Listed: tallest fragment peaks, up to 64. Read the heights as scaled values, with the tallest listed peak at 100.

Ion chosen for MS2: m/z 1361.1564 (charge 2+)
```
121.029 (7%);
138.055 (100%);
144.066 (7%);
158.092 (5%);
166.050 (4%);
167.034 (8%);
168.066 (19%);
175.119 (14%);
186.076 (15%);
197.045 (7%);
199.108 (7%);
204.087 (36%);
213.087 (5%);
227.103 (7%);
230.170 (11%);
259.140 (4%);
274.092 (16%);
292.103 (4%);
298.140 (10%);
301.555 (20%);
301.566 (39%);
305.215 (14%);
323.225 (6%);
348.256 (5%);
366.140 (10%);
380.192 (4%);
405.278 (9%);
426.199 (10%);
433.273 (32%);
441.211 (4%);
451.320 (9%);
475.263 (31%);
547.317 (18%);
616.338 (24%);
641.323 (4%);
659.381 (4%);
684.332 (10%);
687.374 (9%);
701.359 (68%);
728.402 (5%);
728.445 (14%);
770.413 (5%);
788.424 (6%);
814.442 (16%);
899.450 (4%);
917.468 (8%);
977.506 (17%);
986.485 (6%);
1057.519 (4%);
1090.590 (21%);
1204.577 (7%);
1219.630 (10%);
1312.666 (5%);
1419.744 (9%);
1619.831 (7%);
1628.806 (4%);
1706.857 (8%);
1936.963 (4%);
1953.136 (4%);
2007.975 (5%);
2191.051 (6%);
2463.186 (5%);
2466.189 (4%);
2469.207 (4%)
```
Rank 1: [+304.2071]-QNS[+79.9663]ATESAESIEIYIPEAQTR
Match confidence: very high
PTMs: a TMTpro tag on the N-terminus and phosphorylation on S3; Formula: C106[13C]7H183N28[15N]2O45P; Calculated mass: 2720.2867 Da; Precursor error: +4.3 ppm; Explained intensity: 49%; Bonds covered: 14 of 20; Source protein: Disks large-associated protein 1 (Dlgap1, Q9D415); Taxon: Mus musculus; Measured neutral mass: 2720.298 Da
Peak labels: 701.359 (y6); 433.273 (b1); 475.263 (y4); 616.338 (b3-H3PO4); 1090.590 (y9); 547.317 (b2); 977.506 (y8); 814.442 (y7); 175.119 (y1); 305.215 (intact tag); 684.332 (y6-NH3); 1219.630 (y10); 298.140 (int PEA); 426.199 (int PEAQ); 1419.744 (y12); 687.374 (b4-H3PO4); 405.278 (a1); 917.468 (b6-H3PO4); 1706.857 (y15); 227.103 (int PE); 199.108 (int PE-CO); 1619.831 (y14); 1204.577 (b9-H3PO4); 2191.051 (y20-H3PO4); 788.424 (b5-H3PO4); 158.092 (y1-NH3); 2007.975 (y18); 259.140 (y2-NH3); 1936.963 (y17)

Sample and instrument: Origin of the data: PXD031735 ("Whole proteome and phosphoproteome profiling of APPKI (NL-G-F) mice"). Sample organism: Mus musculus. Brains lysed, digested, labeled with 16 TMT tags and pooled; basic pH RP fractionation, 95% phosphopeptide enrichment and 5% whole proteome; nano-LC 2.5 h (proteome) or 4 h (phospho) gradient on Q Exactive HF. Sample details: material: brain. Enzyme: trypsin. Instrument: Q Exactive HF; fragmentation: HCD.